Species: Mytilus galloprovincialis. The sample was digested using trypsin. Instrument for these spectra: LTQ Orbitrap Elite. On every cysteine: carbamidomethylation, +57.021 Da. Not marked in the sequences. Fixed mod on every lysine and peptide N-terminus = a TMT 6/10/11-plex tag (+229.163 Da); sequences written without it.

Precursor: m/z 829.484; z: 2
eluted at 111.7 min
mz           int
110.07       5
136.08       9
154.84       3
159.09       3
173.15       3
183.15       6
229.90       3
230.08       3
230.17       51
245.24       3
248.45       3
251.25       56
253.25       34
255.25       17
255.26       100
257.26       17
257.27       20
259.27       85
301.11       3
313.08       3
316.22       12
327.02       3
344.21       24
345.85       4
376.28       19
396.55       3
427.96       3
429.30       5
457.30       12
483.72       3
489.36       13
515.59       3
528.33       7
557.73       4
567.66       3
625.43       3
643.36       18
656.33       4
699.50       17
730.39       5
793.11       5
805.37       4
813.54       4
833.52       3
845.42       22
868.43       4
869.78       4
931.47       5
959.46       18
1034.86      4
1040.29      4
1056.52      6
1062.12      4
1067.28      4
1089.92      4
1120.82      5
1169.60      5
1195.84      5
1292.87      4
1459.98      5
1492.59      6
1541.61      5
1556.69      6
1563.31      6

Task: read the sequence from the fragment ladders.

The precursor ion (m/z 829.484, charge 2+) has a neutral mass of 1656.953 Da.

y series (read from the C-terminus; start 19.018, water plus a proton):
y1 376.28: +357.26 = K(+229.16)
y2 489.36: +113.08 = L/I
y4 699.50: +210.14 = possibly L/I + P
y5 813.54: +114.04 = N
Interval from the last y ion to the full peptide (MH+): 844.42 = an unresolved gap

b series, read from the N-terminus, beginning at a proton (1.007):
b1 344.21: +343.20 = N with the terminal +229.16
b2 457.30: +113.09 = L/I
b3 528.33: +71.03 = A
b4 643.36: +115.03 = D
b5 730.39: +87.03 = S
b6 845.42: +115.03 = D
b7 959.46: +114.04 = N
b8 1056.52: +97.06 = P
b9 1169.60: +113.08 = L/I
From the final b ion to the whole peptide (MH+ minus water): 470.35 = possibly K(+229.16) + L/I

Matched peptide: NLADSDNPILK. Calculated mass: 1656.945 Da. The steps do not tell L from I, so the letters chosen there are not shown by the ladders.

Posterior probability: 0.99
Annotation: 376.28 [y1]; 489.36 [y2]; 699.50 [y4]; 813.54 [y5]; 344.21 [b1]; 457.30 [b2]; 528.33 [b3]; 643.36 [b4]; 730.39 [b5]; 845.42 [b6]; 959.46 [b7]; 1056.52 [b8]; 1169.60 [b9]; 316.22 [a1]; 429.30 [a2]; 931.47 [a7]; 230.17 [whole tag]